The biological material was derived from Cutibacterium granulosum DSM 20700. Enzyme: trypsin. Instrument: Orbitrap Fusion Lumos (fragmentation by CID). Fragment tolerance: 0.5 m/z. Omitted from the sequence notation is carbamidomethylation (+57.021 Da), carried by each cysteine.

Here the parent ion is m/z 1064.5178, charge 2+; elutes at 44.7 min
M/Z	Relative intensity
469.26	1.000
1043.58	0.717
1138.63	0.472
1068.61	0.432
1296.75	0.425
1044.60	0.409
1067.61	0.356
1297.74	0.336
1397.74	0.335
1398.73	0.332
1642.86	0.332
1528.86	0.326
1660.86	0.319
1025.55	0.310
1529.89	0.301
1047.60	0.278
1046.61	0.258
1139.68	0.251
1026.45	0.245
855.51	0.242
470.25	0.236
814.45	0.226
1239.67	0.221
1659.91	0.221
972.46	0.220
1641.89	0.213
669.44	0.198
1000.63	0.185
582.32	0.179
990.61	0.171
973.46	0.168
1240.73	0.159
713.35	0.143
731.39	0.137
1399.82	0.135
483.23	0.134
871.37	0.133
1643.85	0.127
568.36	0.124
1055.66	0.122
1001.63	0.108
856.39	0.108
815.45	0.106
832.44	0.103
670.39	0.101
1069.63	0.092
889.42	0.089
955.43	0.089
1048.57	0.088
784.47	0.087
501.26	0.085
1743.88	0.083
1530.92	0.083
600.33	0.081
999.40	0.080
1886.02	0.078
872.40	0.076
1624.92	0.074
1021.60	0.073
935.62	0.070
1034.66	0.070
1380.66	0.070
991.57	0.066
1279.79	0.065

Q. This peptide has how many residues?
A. Number of residues: 22.

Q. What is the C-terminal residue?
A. Lysine (K)

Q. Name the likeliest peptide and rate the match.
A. {"AGGTVDVMTGTAPDADTVPQPK": 0.99}

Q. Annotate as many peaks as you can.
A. 469.26: y(4); 568.36: y(5); 669.44: y(6); 784.47: y(7); 855.51: y(8); 1067.61: y(10); 1138.63: y(11); 1239.67: y(12); 1296.75: y(13); 1397.74: y(14); 1528.86: y(15); 1000.63: y(20)++; 501.26: b(6); 600.33: b(7); 731.39: b(8); 832.44: b(9); 889.42: b(10); 990.61: b(11); 1659.91: b(18); 1279.79: y(13)-NH3; 1380.66: y(14)-NH3; 483.23: b(6)-H2O; 582.32: b(7)-H2O; 713.35: b(8)-H2O; 814.45: b(9)-H2O; 871.37: b(10)-H2O; 972.46: b(11)-H2O; 1043.58: b(12)-H2O; 1641.89: b(18)-H2O; 1055.66: p-H2O++; 470.25: y(4) isotope; 670.39: y(6) isotope; 815.45: b(9)-H2O isotope; 856.39: y(8) isotope; 973.46: b(11)-H2O isotope; 991.57: b(11) isotope; 1044.60: b(12)-H2O isotope; 1139.68: y(11) isotope; 1240.73: y(12) isotope; 1297.74: y(13) isotope; 1398.73: y(14) isotope; 1529.89: y(15) isotope